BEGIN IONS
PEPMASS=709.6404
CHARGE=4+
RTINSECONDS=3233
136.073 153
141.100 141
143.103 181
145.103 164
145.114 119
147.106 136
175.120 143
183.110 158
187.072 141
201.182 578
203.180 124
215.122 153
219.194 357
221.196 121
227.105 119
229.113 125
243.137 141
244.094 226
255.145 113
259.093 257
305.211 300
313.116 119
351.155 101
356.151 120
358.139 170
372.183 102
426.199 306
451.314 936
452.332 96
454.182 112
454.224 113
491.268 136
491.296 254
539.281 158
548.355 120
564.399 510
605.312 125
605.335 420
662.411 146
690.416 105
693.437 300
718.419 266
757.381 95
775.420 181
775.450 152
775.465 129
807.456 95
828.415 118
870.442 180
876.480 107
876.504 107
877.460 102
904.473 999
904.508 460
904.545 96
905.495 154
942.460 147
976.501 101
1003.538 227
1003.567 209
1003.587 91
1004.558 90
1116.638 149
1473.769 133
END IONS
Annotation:
y1 +K[iTRAQ8plex]	451.314
y2 +I	564.399
y3 +E	693.437
b1 +[iTRAQ8plex]-W	491.296
b3 +GG	605.335
b4 +L	718.419
b5 +G	775.450
b6 +E	904.473
b7 +V	1003.538
b8 +L	1116.638
b12	1473.769
int(GGNE)	358.139
whole tag	305.211
Proposed peptide: [iTRAQ8plex]-WGGLGEVLGGNELIDSQLEIK[iTRAQ8plex] (prob. 0.50) or [iTRAQ8plex]-WGGLGEVLGGNELIDSQIEIK[iTRAQ8plex] (prob. 0.50)
The sequence fits with Ile and with Leu.
Precursor neutral mass: 2834.532 Da

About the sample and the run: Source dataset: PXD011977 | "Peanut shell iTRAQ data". This one is from Arachis hypogaea. Sample conditions: run type: fraction series; material: shell; extract: high-pH reversed-phase peptide fraction; itraq channels: mixed treatment conditions. Digestion: trypsin. MS/MS acquired on TripleTOF 5600.